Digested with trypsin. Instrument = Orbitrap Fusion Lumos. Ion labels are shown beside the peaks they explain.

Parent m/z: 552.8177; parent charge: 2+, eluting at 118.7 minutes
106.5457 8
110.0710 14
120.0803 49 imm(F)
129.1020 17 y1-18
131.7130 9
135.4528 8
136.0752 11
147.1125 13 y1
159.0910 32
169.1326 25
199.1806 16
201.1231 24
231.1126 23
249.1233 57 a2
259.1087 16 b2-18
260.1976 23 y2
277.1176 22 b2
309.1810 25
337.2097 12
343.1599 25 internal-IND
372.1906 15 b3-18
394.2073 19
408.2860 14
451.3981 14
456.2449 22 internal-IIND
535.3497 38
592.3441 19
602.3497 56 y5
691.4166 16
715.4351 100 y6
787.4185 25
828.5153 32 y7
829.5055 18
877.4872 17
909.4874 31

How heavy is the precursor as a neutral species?
(m/z − 1.00728) × 2 = 1103.621 Da.

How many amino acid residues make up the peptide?
9 residues long.

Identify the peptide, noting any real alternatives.
EFIINDILK [0.99]

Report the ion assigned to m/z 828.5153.
For m/z 828.5153, the assignment is y7: the last 7 residues (IINDILK), charge 1+.

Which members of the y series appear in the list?
y1, y2, y5, y6 and y7.

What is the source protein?
Intermembrane lipid transfer protein VPS13D (VPS13D, Q5THJ4), residues 4043 to 4051.